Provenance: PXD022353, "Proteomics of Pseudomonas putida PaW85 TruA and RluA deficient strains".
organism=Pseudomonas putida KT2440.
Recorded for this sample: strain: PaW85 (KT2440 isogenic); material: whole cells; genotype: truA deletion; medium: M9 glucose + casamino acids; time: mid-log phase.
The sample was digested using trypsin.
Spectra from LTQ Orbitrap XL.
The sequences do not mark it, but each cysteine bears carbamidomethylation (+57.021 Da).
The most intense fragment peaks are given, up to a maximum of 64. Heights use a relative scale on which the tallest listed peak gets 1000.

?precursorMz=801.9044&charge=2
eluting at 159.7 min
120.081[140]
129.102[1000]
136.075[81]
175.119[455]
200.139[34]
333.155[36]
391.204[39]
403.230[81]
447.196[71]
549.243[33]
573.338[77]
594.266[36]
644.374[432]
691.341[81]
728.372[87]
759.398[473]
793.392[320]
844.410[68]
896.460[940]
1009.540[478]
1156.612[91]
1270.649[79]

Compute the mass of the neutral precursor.
By the relation M = (m/z − 1.00728) × 2, M is 1601.794 Da.

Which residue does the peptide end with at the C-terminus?
R, that is, arginine.

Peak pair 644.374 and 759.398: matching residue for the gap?
That is a gap of 115.024, so it matches aspartate (D) (residue mass 115.027).

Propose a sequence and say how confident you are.
FGQNFLHDAGIIDR
How sure: 0.99
Also possible: none in contention

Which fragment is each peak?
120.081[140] [immonium F]
129.102[1000] [unknown]
136.075[81] [unknown]
175.119[455] [y1]
200.139[34] [unknown]
333.155[36] [b3]
391.204[39] [unknown]
403.230[81] [y3]
447.196[71] [b4]
549.243[33] [unknown]
573.338[77] [y5]
594.266[36] [b5]
644.374[432] [y6]
691.341[81] [y12-NH3++]
728.372[87] [y13++]
759.398[473] [y7]
793.392[320] [p-NH3++]
844.410[68] [b7]
896.460[940] [y8]
1009.540[478] [y9]
1156.612[91] [y10]
1270.649[79] [y11]

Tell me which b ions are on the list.
b3, b4, b5 and b7.

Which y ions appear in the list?
y1, y3, y5, y6, y7, y8, y9, y10, y11 and y13.

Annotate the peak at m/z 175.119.
m/z 175.119 is y1: the last residue (R), charge 1+.

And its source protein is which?
Ribosomal RNA small subunit methyltransferase A (rsmA, Q88QT6), residues 13 to 26.